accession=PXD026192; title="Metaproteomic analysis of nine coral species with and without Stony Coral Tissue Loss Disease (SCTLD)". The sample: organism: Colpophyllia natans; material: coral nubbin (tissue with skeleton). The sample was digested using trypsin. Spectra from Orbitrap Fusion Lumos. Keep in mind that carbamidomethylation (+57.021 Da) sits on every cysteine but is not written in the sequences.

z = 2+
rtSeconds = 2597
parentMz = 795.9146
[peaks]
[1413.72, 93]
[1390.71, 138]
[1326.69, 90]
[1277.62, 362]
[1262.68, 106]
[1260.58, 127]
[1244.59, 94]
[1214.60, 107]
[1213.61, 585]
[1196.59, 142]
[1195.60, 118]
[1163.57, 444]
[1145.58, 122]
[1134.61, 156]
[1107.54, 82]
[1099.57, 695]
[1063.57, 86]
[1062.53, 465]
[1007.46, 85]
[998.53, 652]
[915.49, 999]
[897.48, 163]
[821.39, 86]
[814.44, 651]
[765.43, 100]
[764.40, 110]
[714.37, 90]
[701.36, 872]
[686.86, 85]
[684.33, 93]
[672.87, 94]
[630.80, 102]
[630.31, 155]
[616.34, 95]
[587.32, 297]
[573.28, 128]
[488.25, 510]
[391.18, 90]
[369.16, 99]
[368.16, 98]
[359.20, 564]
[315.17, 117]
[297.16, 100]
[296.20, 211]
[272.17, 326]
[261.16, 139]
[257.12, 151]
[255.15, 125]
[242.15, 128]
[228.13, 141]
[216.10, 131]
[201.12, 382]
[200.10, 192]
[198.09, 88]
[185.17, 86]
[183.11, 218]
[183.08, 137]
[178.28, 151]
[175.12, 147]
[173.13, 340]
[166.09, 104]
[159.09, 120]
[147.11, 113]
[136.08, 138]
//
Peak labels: 175.12 -> y1 +R; 272.17 -> y2 +P; 359.20 -> y3 +S; 488.25 -> y4 +E; 587.32 -> y5 +V; 701.36 -> y6 +N; 814.44 -> y7 +L; 915.49 -> y8 +T; 1062.53 -> y9 +M(ox); 1163.57 -> y10 +T; 1277.62 -> y11 +N; 1390.71 -> y12 +L; 201.12 -> b2 +IS; 255.15 -> y2-NH3; 684.33 -> y6-NH3; 897.48 -> y8-H2O; 998.53 -> y9-CH4SO; 1099.57 -> y10-CH4SO; 573.28 -> y10-H2O(2+); 1213.61 -> y11-CH4SO; 630.31 -> y11-H2O(2+); 630.80 -> y11-NH3(2+); 183.11 -> b2-H2O; 296.20 -> b3-H2O; 1214.60 -> b11-H2O; 173.13 -> a2; 198.09 -> NT-H2O internal; 216.10 -> NT internal; 228.13 -> LN internal; 297.16 -> SLN-H2O internal; 315.17 -> SLN internal
Sequence: ISLNTM(ox)TLNVESPR
Match probability: 99%
Modified residues: oxidation on M6
Calculated monoisotopic mass: 1589.8083 Da
Precursor error: +4.0 ppm
Explained intensity: 74%
Bonds covered: 12 of 13
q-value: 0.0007